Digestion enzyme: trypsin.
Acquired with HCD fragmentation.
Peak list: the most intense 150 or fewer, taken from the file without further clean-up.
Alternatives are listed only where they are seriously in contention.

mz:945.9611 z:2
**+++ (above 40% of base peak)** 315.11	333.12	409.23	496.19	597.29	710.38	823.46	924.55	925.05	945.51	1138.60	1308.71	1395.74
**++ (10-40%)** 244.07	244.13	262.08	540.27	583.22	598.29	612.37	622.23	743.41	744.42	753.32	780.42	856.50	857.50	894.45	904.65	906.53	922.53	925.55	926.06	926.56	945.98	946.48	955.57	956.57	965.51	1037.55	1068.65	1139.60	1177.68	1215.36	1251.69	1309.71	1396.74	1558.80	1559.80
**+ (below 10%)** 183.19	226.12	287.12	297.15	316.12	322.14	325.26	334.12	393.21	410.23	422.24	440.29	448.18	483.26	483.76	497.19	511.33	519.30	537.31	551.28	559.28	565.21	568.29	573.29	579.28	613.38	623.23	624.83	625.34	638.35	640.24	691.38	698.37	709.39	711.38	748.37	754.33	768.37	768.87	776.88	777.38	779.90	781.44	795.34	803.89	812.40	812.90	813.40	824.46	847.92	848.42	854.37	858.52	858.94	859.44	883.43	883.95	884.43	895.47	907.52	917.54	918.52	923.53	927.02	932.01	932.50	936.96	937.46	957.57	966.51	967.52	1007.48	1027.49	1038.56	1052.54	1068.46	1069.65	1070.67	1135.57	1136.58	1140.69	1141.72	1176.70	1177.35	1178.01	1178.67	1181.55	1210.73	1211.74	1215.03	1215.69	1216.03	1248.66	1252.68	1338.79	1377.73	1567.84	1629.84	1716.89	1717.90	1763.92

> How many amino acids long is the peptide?
Number of residues: 17.

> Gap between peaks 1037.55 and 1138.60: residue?
The difference is 101.05, which corresponds to threonine (T), residue mass 101.05.

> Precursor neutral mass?
The expression (m/z − 1.00728) × 2 evaluates to 1889.908 Da.

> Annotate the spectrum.
- 409.23: y3 +PHR
- 540.27: y4 +M
- 597.29: y5 +G
- 710.38: y6 +I
- 823.46: y7 +I
- 922.53: y8 +V
- 1037.55: y9 +D
- 1138.60: y10 +T
- 1251.69: y11 +I
- 1308.71: y12 +G
- 1395.74: y13 +S
- 698.37: y13^2
- 1558.80: y14 +Y
- 779.90: y14^2
- 1629.84: y15 +A
- 1716.89: y16 +S
- 858.94: y16^2
- 262.08: b2 +[Carbamyl]-MS
- 333.12: b3 +A
- 496.19: b4 +Y
- 583.22: b5 +S
- 640.24: b6 +G
- 753.32: b7 +I
- 854.37: b8 +T
- 1068.46: b10 +DV
- 1181.55: b11 +I
- 1377.73: y13-H2O
- 244.07: b2-H2O
- 315.11: b3-H2O
- 565.21: b5-H2O
- 622.23: b6-H2O
- 936.96: parent-H2O^2
- 322.14: internal-SAY
- 316.12: b3-H2O iso1
- 334.12: b3 iso1
- 410.23: y3 iso1
- 497.19: b4 iso1
- 598.29: y5 iso1
- 623.23: b6-H2O iso1
- 711.38: y6 iso1
- 754.33: b7 iso1
- 824.46: y7 iso1
- 859.44: y16^2 iso1
- 923.53: y8 iso1
- 937.46: parent-H2O^2 iso1
- 1038.56: y9 iso1
- 1139.60: y10 iso1
- 1252.68: y11 iso1
- 1309.71: y12 iso1
- 1396.74: y13 iso1
- 1559.80: y14 iso1
- 1717.90: y16 iso1

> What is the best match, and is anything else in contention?
[Carbamyl]-MSAYSGITDVIIGMPHR (confidence 0.99)